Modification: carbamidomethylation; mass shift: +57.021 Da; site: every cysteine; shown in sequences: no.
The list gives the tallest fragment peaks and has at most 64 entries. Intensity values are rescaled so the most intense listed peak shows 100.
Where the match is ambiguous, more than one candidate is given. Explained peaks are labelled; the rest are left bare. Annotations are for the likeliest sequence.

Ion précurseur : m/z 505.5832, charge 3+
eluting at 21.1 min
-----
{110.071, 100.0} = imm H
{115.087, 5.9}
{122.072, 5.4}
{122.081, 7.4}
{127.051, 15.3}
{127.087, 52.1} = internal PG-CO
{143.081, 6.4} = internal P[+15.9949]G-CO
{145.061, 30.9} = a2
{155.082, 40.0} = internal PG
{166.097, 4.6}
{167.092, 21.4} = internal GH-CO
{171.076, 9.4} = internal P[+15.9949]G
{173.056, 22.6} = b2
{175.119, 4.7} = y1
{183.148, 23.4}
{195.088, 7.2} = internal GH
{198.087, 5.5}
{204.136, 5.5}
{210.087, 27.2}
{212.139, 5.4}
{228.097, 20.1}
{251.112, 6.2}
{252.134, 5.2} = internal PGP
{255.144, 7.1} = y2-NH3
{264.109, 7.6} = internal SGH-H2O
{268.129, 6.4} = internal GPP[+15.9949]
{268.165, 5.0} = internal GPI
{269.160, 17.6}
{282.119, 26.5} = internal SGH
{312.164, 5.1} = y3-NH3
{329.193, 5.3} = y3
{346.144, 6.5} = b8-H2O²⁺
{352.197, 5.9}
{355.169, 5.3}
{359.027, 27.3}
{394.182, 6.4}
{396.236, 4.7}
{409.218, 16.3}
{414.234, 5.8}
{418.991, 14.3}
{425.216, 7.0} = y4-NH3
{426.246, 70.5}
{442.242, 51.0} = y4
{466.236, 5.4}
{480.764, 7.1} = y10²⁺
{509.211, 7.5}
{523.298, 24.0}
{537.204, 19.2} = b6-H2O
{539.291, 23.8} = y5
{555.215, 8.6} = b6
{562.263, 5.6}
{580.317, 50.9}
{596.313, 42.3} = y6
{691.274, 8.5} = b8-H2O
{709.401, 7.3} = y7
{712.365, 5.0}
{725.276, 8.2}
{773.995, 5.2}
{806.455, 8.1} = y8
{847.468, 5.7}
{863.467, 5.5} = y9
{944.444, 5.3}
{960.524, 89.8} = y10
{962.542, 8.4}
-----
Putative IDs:
  DGTSGHPGPIGPP[+15.9949]GPR | 65%
  DGTSGHPGPIGP[+15.9949]PGPR | 5%
The doubt is over which residue is modified.
Precursor neutral mass: 1513.728 Da

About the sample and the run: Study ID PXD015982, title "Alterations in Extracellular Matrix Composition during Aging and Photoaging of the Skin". The sample analysed here came from Homo sapiens. Recorded for this sample: material: skin, hip; extract: insoluble ECM fraction (CNBr digest). Proteins were subjected to digestion with trypsin. MS/MS on LTQ Orbitrap Velos, fragmentation by HCD.